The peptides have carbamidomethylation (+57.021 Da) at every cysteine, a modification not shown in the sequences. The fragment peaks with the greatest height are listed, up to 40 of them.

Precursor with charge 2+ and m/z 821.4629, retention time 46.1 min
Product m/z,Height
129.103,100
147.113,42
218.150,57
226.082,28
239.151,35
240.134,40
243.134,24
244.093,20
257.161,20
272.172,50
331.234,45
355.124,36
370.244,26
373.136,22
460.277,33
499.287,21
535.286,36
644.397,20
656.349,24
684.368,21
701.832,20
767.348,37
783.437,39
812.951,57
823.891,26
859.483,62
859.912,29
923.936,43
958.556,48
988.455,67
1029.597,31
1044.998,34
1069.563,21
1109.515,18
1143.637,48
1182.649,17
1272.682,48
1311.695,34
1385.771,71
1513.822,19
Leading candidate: KQLENAVSQALELAK, very high, 99%
Modifications: none | Molecular formula: C71H124N20O24 | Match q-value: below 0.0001 | Source protein: Metalloprotease PmbA (pmbA, A0A6L9JWN0) | Taxon: Photorhabdus laumondii
Peaks accounted for:
147.113 y1
218.150 y2
331.234 y3
460.277 y4
644.397 y6
859.483 y8
958.556 y9
1029.597 y10
1143.637 y11
1272.682 y12
1385.771 y13
1513.822 y14
257.161 b2
370.244 b3
499.287 b4
684.368 b6
783.437 b7
1069.563 b10
535.286 b10++
1182.649 b11
1311.695 b12
656.349 b12++
129.103 y1-H2O
239.151 b2-H2O
240.134 b2-NH3
812.951 parent-NH3++
226.082 EN-H2O internal
243.134 LE internal
244.093 EN internal

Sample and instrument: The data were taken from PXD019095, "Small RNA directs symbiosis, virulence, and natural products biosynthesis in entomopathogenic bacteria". The sample is from Photorhabdus laumondii. Protein digestion was performed with trypsin. Instrument used: Q Exactive.